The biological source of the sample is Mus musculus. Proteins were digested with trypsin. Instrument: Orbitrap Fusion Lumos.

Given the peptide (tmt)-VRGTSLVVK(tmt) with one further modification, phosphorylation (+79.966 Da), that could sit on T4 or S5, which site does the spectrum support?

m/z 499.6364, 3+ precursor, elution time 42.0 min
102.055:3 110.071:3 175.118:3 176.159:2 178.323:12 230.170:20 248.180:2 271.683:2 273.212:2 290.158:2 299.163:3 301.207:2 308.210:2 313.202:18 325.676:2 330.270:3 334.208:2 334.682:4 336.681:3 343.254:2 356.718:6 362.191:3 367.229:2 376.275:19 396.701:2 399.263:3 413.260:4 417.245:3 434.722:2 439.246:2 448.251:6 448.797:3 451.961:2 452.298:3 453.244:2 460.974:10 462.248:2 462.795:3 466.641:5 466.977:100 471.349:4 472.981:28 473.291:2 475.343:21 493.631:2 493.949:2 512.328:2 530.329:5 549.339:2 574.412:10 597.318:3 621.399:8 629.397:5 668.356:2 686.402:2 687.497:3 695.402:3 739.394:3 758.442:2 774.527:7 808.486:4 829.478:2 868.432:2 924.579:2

The residue carrying it is T4: (tmt)-VRGT(ph)SLVVK(tmt). The ion evidence from b_4++ at 362.191 and y_5+ at 774.527 matches a modified T4 and not a modification on S5.

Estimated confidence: very strong, 99%
Ions assigned: y_1+ 376.275, y_2+ 475.343, y_3+ 574.412, y_4+ 687.497, y_5+ 774.527, b_3++ 271.683, b_4++ 362.191, b_6++ 462.248, b_4-H3PO4++ 313.202, b_5-H3PO4++ 356.718, b_5-H2O++ 396.701, b_6-H3PO4++ 413.260, b_6-H2O++ 453.244, b_7-H3PO4+ 924.579, b_7-H3PO4++ 462.795, b_8-H3PO4++ 512.328, precursor-H3PO4+++ 466.977, precursor-H2O+++ 493.631, whole tag 230.170